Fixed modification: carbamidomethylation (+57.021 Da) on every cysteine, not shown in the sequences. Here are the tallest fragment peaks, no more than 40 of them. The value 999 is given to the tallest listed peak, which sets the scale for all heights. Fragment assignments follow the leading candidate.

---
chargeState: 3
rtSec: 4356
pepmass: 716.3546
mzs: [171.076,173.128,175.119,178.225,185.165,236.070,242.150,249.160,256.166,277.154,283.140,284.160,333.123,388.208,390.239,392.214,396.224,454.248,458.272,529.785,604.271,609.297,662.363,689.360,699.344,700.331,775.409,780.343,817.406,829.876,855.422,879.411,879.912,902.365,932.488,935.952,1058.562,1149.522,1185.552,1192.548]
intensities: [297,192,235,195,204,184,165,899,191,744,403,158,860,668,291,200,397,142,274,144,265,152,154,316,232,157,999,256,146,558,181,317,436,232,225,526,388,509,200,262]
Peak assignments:
y2	236.07
a2	249.16
b2	277.15
y3	333.12
b3	390.24
y14^2	780.34
y15^2	829.88
y16^2	879.41
y16^2 13C	879.91
y17^2	935.95
y10	1149.52
Top candidate: YLIVVTDGHPLEGYKEPCG
Assignment confidence: probable, 90%
Modifications: only the fixed ones; Molecular formula: C97H147N23O30S; Monoisotopic mass: 2146.0405 Da; Intensity explained: 42%; Bonds covered: 7 of 18; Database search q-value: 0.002; Protein: Collagen alpha-1(VI) chain (COL6A1, P12109); Location: 152-170; Organism: Homo sapiens; Specificity: one end was not made by the enzyme

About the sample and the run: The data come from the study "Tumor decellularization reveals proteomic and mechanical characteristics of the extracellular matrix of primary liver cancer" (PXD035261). Sample organism: Homo sapiens. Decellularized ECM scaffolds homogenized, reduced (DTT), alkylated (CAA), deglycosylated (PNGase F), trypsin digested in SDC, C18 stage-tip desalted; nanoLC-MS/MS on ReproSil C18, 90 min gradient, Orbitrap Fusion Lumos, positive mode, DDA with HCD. Proteolysis: trypsin. Spectra from Orbitrap Fusion Lumos, fragmentation method HCD.